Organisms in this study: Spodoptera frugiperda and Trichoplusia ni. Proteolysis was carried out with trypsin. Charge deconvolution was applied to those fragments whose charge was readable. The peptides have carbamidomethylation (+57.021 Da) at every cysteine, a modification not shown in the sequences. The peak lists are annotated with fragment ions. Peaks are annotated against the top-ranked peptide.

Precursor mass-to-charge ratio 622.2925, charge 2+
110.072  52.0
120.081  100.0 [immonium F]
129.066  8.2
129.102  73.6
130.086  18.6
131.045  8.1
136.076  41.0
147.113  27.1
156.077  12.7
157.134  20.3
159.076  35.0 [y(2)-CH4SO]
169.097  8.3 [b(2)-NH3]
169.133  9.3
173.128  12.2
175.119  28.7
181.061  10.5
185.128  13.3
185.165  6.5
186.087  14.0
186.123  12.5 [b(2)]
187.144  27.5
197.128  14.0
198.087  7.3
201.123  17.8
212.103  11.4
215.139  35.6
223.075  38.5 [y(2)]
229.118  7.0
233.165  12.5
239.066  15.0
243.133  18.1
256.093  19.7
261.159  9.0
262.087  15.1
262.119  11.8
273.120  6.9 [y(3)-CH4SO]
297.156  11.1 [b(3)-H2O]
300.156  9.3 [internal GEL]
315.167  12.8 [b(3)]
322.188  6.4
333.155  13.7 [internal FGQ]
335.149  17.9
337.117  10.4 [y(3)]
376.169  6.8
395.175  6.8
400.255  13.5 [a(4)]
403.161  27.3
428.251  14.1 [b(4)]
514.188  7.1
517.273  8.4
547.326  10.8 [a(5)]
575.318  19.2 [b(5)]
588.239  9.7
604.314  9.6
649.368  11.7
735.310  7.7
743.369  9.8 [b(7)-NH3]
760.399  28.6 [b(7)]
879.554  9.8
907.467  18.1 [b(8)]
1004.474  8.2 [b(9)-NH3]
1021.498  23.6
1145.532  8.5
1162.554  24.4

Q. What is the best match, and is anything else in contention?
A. KGELFGQFNM(ox)G
Conf.: almost certain, 99%
Lower-ranked matches: none

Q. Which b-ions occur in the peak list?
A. b2, b3, b4, b5, b7 and b8.

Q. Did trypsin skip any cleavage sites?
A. The peptide has 1, after K1.